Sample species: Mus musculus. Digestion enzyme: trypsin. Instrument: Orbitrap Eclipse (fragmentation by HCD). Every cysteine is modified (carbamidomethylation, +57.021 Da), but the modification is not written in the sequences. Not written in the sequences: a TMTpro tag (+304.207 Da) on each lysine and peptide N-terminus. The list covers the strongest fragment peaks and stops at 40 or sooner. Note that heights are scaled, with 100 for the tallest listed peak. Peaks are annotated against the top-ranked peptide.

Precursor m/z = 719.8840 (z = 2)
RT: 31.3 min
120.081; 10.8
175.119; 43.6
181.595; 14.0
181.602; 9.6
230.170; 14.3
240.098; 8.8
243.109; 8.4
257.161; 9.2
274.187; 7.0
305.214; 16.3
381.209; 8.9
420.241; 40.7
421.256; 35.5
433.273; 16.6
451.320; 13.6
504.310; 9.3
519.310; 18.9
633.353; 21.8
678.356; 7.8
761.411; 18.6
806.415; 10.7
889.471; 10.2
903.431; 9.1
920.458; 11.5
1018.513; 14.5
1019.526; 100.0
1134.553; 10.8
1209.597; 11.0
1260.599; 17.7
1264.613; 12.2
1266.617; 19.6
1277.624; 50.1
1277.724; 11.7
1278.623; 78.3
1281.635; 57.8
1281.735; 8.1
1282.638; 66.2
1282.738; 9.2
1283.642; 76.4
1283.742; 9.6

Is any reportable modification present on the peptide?
No modifications to list.

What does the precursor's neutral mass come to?
The neutral mass is 1437.753 Da, from (m/z − 1.00728) × 2.

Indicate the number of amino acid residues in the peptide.
It has 9 residues.

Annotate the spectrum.
| m/z | ion |
|---|---|
| 1019.53 | y8 |
| 175.12 | y1 |
| 420.24 | b1 |
| 421.26 | y3 |
| 633.35 | b3 |
| 519.31 | b2 |
| 761.41 | b4 |
| 305.21 | tag ion |
| 1018.51 | b6 |
| 920.46 | y7 |
| 120.08 | immonium F |
| 806.42 | y6 |
| 889.47 | b5 |
| 257.16 | y2-NH3 |
| 903.43 | y7-NH3 |
| 678.36 | y5 |
| 274.19 | y2 |

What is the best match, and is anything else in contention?
DVNQQEFVR (99%)

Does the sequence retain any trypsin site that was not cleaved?
Missed sites: 0.

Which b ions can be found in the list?
b1, b2, b3, b4, b5 and b6.